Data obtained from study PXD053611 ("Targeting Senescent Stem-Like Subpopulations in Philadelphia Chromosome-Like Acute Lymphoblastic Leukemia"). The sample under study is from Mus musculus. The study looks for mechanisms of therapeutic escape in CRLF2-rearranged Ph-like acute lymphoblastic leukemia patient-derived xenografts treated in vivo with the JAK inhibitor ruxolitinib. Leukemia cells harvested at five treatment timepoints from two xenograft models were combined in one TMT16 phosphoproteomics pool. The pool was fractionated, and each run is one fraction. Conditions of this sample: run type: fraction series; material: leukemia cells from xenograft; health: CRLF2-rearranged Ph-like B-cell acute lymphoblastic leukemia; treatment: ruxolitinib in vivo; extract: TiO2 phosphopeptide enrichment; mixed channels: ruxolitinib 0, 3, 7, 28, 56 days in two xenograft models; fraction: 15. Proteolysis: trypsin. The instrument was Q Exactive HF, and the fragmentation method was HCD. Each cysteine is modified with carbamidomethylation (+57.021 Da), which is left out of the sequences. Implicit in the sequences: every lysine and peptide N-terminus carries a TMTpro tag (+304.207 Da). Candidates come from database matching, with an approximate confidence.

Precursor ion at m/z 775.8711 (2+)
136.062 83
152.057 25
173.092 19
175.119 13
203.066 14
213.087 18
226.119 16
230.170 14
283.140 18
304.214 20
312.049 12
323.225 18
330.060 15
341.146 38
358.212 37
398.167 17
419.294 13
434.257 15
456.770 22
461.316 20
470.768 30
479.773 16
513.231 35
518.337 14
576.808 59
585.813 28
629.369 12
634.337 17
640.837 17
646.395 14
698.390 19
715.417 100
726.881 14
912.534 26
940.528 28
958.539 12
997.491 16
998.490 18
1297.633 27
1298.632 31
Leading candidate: RGQS[Phospho]PQPDQGP
Confidence: confident
Modified residues: phosphorylation on S4; Elemental formula: C55[13C]7H101N18[15N]2O24P; Calculated mass: 1549.7211 Da; Matched intensity: 45%; Bonds covered: 5 of 10; Source protein: Retinoic acid receptor gamma (Rarg, P18911); Location: 448-458; Species: Mus musculus; Neutral mass: 1549.728 Da; Stretches of unproven order: S4-Q6, P7-Q9, G10-P11
Peak labels: [(173.092, "y(2)"), (283.140, "y(3)-H2O"), (341.146, "int. QPD"), (398.167, "y(4)-H2O"), (461.316, "b(1)"), (470.768, "b(6)-H3PO4++"), (513.231, "y(5)"), (518.337, "b(2)"), (576.808, "b(8)-H3PO4++"), (629.369, "b(3)-NH3"), (640.837, "b(9)-H3PO4++"), (646.395, "b(3)"), (715.417, "b(4)-H3PO4"), (726.881, "precursor-H3PO4++"), (940.528, "b(6)-H3PO4")]